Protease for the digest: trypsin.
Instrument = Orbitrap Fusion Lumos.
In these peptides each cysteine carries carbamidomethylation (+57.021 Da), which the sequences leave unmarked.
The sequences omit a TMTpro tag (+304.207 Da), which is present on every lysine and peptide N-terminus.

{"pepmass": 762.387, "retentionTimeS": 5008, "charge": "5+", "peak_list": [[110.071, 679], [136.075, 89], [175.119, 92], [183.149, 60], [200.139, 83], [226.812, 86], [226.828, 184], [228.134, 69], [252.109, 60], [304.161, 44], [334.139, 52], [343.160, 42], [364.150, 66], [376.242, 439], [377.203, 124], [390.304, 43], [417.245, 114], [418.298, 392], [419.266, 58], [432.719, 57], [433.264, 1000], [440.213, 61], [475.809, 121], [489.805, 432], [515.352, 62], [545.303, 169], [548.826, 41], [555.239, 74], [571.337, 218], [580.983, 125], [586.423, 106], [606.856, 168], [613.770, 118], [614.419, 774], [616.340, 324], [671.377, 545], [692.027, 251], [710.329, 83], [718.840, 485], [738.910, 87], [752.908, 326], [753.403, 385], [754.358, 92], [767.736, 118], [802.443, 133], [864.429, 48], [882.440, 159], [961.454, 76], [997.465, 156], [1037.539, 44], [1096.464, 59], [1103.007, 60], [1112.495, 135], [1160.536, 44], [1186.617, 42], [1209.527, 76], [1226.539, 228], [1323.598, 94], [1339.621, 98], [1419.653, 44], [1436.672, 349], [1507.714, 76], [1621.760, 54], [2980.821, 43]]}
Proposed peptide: LPVHNIYAEYVHFADLNAPLNDDEHAQLER
Confidence in the match: firm, 99%
Could also be: none in contention
Elemental formula: C165[13C]7H256N44[15N]2O52; Intensity explained: 91%; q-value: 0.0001
Peak identities:
175.119 → y1
304.161 → y2
417.245 → y3
545.303 → y4
616.340 → y5
753.403 → y6
377.203 → y6++
882.440 → y7
997.465 → y8
1112.495 → y9
1226.539 → y10
613.770 → y10++
1339.621 → y11
1436.672 → y12
718.840 → y12++
1507.714 → y13
754.358 → y13++
1621.760 → y14
1103.007 → y19++
418.298 → b1
515.352 → b2
614.419 → b3
376.242 → b4++
433.264 → b5++
489.805 → b6++
571.337 → b7++
606.856 → b8++
671.377 → b9++
752.908 → b10++
802.443 → b11++
580.983 → b12+++
1037.539 → b15++
692.027 → b15+++
767.736 → b17+++
1186.617 → b18++
864.429 → y7-H2O
432.719 → y7-H2O++
1419.653 → y12-NH3
710.329 → y12-NH3++
390.304 → a1
586.423 → a3
200.139 → int(NI-CO)
228.134 → int(NI)
252.109 → int(HN)
334.139 → int(FAD)
343.160 → int(DLN)
364.150 → int(YAE)
440.213 → int(PLND)
555.239 → int(PLNDD)
110.071 → imm. H
136.075 → imm. Y